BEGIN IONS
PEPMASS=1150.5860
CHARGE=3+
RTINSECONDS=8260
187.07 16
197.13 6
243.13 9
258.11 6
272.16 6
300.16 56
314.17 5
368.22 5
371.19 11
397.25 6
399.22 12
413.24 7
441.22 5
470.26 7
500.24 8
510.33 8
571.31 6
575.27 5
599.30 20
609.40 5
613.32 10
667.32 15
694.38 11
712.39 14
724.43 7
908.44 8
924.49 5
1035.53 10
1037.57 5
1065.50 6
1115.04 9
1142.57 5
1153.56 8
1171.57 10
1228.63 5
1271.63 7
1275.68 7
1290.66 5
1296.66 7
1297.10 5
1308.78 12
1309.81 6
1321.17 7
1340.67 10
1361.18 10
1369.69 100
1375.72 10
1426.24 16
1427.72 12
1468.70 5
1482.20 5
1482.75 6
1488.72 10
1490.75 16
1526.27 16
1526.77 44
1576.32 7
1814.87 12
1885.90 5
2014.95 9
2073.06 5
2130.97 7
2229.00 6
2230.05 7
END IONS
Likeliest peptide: GELVAELPVSLIVDEAPVYDRPYKEPEYMK
Confidence: 99%
PTMs: none
Calculated monoisotopic mass: 3448.7476 Da
Error: -3.3 ppm
Share of listed intensity explained: 69%
Bonds covered: 17 of 29
Taxon: Aquifex aeolicus
Neutral mass: 3448.736 Da
Order not fixed by the main ion series: G1-E2, S10-L11, P17-D20, R21-E25, P26-E27, Y28-K30
What each peak is:
187.07,b2
197.13,int(PV)
243.13,int(EL)
272.16,a3
300.16,b3
314.17,int(AEL)
397.25,int(LPVS)
399.22,b4
413.24,int(ELVA)
441.22,y3
470.26,b5
510.33,int(PVSLI)
571.31,a6
599.30,b6
609.40,int(PVSLIV)
667.32,y5
694.38,b7-H2O
712.39,b7
1065.50,y17++
1115.04,y18++
1171.57,y19++
1271.63,y21++
1321.17,y22++
1340.67,y10
1361.18,y23-NH3++
1369.69,y23++
1426.24,y24++
1490.75,y25++
1526.27,y26++
1526.77,y26++ isotope
1814.87,y14
1885.90,y15
2014.95,y16

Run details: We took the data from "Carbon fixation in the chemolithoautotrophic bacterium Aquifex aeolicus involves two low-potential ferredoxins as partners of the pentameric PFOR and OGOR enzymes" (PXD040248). Sample: Aquifex aeolicus. Conditions of this sample: strain: VF5; material: cells; medium: SME mineral medium with thiosulfate under H2/CO2; time: late exponential phase; extract: total protein extract (5% SDS), S-Trap digestion. Proteins were cut into peptides with trypsin. Measured on Q Exactive (HCD).